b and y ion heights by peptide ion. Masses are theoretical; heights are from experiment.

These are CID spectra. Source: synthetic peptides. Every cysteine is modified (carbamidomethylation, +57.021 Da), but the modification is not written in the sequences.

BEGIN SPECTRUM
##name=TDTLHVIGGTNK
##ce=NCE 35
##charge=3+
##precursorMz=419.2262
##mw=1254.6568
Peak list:
131.081 = 1% "y2^2+"
147.113 = 1% "y1"
210.116 = 1% "y4^2+"
217.082 = 14% "b2"
238.627 = 1% "y5^2+"
261.156 = 1% "y2"
284.640 = 1% "b5^2+"
295.169 = 2% "y6^2+"
318.130 = 1% "b3"
334.174 = 4% "b6^2+"
344.703 = 3% "y7^2+"
362.203 = 1% "y3"
390.716 = 4% "b7^2+"
413.233 = 15% "y8^2+"
419.225 = 1% "y4"
419.227 = 1% "b8^2+"
431.214 = 1% "b4"
469.775 = 5% "y9^2+"
476.246 = 21% "y5"
498.261 = 1% "b10^2+"
520.298 = 100% "y10^2+"
555.283 = 1% "b11^2+"
577.812 = 17% "y11^2+"
589.330 = 11% "y6"
667.341 = 3% "b6"
688.399 = 2% "y7"
780.425 = 1% "b7"
825.458 = 1% "y8"
837.446 = 1% "b8"
894.468 = 1% "b9"
938.542 = 1% "y9"
995.516 = 1% "b10"
END SPECTRUM

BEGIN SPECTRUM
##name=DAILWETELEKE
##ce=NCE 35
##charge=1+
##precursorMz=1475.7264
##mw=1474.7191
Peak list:
413.239 = 5% "b4"
518.282 = 19% "y4"
599.319 = 49% "b5"
647.325 = 24% "y5"
728.361 = 67% "b6"
748.372 = 95% "y6"
829.409 = 32% "b7"
877.415 = 46% "y7"
958.452 = 100% "b8"
1063.494 = 50% "y8"
1071.536 = 75% "b9"
1176.578 = 20% "y9"
1200.578 = 38% "b10"
1289.662 = 5% "y10"
1328.673 = 4% "b11"
1360.699 = 19% "y11"
END SPECTRUM

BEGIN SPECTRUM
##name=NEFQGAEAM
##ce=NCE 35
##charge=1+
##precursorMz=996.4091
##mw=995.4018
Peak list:
350.138 = 1% "y3"
391.161 = 10% "b3"
421.175 = 1% "y4"
478.197 = 2% "y5"
519.220 = 14% "b4"
576.241 = 7% "b5"
606.255 = 19% "y6"
647.278 = 28% "b6"
753.324 = 29% "y7"
776.321 = 63% "b7"
847.358 = 100% "b8"
882.366 = 3% "y8"
END SPECTRUM

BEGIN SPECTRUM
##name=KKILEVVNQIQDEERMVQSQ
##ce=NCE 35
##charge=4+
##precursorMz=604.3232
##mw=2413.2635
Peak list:
204.807 = 1% "b5^3+"
234.108 = 10% "y2"
237.830 = 1% "b6^3+"
242.186 = 1% "b4^2+"
257.197 = 1% "b2"
270.853 = 1% "b7^3+"
306.708 = 1% "b5^2+"
351.554 = 1% "b9^3+"
356.242 = 1% "b6^2+"
362.167 = 4% "y3"
370.281 = 1% "b3"
389.248 = 3% "b10^3+"
405.776 = 6% "b7^2+"
431.934 = 3% "b11^3+"
439.213 = 1% "y7^2+"
461.235 = 2% "y4"
462.797 = 3% "b8^2+"
470.277 = 2% "b12^3+"
483.365 = 2% "b4"
513.291 = 4% "b13^3+"
526.827 = 12% "b9^2+"
556.305 = 14% "b14^3+"
561.248 = 8% "y9^2+"
583.369 = 16% "b10^2+"
592.276 = 12% "y5"
608.339 = 5% "b15^3+"
612.408 = 4% "b5"
625.278 = 3% "y10^2+"
647.398 = 5% "b11^2+"
652.019 = 14% "b16^3+"
681.820 = 2% "y11^2+"
711.476 = 5% "b6"
727.728 = 100% "b18^3+"
748.377 = 2% "y6"
756.739 = 76% "b19^3+"
762.730 = 3% "y19^3+"
769.433 = 5% "b13^2+"
802.870 = 4% "y13^2+"
810.545 = 4% "b7"
833.954 = 65% "b14^2+"
852.404 = 1% "y14^2+"
877.420 = 2% "y7"
912.005 = 2% "b15^2+"
924.588 = 1% "b8"
966.460 = 1% "y16^2+"
977.525 = 7% "b16^2+"
1006.462 = 1% "y8"
1023.002 = 1% "y17^2+"
1027.059 = 3% "b17^2+"
1052.646 = 1% "b9"
1079.544 = 2% "y18^2+"
1091.089 = 1% "b18^2+"
1121.489 = 1% "y9"
1134.604 = 1% "b19^2+"
1165.730 = 1% "b10"
1249.548 = 1% "y10"
1362.632 = 1% "y11"
1408.816 = 1% "b12"
END SPECTRUM

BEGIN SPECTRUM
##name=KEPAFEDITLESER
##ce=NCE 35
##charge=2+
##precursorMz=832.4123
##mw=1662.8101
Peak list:
258.145 = 3% "b2"
304.162 = 1% "y2"
355.198 = 1% "b3"
391.194 = 10% "y3"
409.190 = 1% "b7^2+"
424.230 = 1% "y7^2+"
426.235 = 2% "b4"
481.743 = 1% "y8^2+"
516.256 = 1% "b9^2+"
520.236 = 10% "y4"
546.264 = 1% "y9^2+"
573.303 = 4% "b5"
619.799 = 2% "y10^2+"
633.320 = 10% "y5"
637.319 = 1% "b11^2+"
655.317 = 1% "y11^2+"
680.835 = 1% "b12^2+"
702.346 = 5% "b6"
703.844 = 100% "y12^2+"
734.368 = 31% "y6"
745.357 = 1% "b13^2+"
768.365 = 10% "y13^2+"
817.373 = 8% "b7"
847.452 = 23% "y7"
930.457 = 4% "b8"
962.479 = 29% "y8"
1031.504 = 2% "b9"
1091.521 = 27% "y9"
1144.589 = 2% "b10"
1238.590 = 24% "y10"
1273.631 = 5% "b11"
1309.627 = 6% "y11"
1360.663 = 1% "b12"
1406.680 = 67% "y12"
1489.706 = 3% "b13"
1535.722 = 5% "y13"
END SPECTRUM

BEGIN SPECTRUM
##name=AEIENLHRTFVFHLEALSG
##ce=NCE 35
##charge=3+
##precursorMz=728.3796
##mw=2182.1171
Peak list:
276.155 = 14% "y3"
314.171 = 18% "b3"
347.193 = 10% "y4"
404.203 = 3% "b7^2+"
437.227 = 20% "y8^2+"
443.214 = 9% "b4"
476.235 = 9% "y5"
482.254 = 46% "b8^2+"
532.778 = 56% "b9^2+"
557.257 = 15% "b5"
560.295 = 14% "y10^2+"
589.319 = 19% "y6"
606.312 = 99% "b10^2+"
610.819 = 18% "y11^2+"
655.846 = 68% "b11^2+"
670.341 = 76% "b6"
688.870 = 69% "y12^2+"
757.399 = 22% "y13^2+"
797.910 = 72% "b13^2+"
807.400 = 31% "b7"
870.963 = 45% "y15^2+"
873.446 = 26% "y8"
935.484 = 49% "y16^2+"
963.501 = 17% "b8"
972.515 = 27% "y9"
992.026 = 100% "y17^2+"
1054.550 = 10% "b18^2+"
1056.547 = 11% "y18^2+"
1064.548 = 5% "b9"
1119.583 = 9% "y10"
1211.617 = 9% "b10"
1220.631 = 12% "y11"
1310.685 = 9% "b11"
1376.732 = 1% "y12"
1457.754 = 6% "b12"
1707.897 = 1% "b14"
END SPECTRUM

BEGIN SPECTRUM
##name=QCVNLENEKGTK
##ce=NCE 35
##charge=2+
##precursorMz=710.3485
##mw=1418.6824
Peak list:
248.160 = 3% "y2"
289.096 = 17% "b2"
305.182 = 31% "y3"
388.165 = 9% "b3"
403.206 = 2% "y7^2+"
433.277 = 43% "y4"
502.208 = 5% "b4"
516.770 = 14% "y9^2+"
558.261 = 2% "b9^2+"
562.320 = 19% "y5"
586.772 = 2% "b10^2+"
615.292 = 10% "b5"
637.296 = 32% "b11^2+"
646.319 = 42% "y11^2+"
676.362 = 63% "y6"
744.334 = 11% "b6"
805.405 = 96% "y7"
858.377 = 6% "b7"
918.489 = 48% "y8"
987.420 = 13% "b8"
1032.532 = 100% "y9"
1115.515 = 14% "b9"
1131.600 = 66% "y10"
1172.536 = 5% "b10"
1273.584 = 13% "b11"
1291.631 = 4% "y11"
END SPECTRUM

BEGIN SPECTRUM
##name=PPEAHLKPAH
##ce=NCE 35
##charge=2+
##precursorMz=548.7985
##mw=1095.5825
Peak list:
156.077 = 16% "y1"
195.113 = 1% "b2"
227.114 = 9% "y2"
266.629 = 2% "b5^2+"
283.176 = 1% "y5^2+"
323.171 = 3% "b6^2+"
324.155 = 75% "b3"
324.167 = 75% "y3"
387.219 = 11% "b7^2+"
387.224 = 11% "y7^2+"
395.193 = 17% "b4"
451.746 = 16% "y8^2+"
452.262 = 16% "y4"
471.264 = 13% "b9^2+"
500.272 = 90% "y9^2+"
532.251 = 25% "b5"
565.346 = 11% "y5"
645.336 = 39% "b6"
702.405 = 9% "y6"
773.430 = 100% "b7"
773.442 = 100% "y7"
902.484 = 1% "y8"
941.520 = 35% "b9"
999.537 = 9% "y9"
END SPECTRUM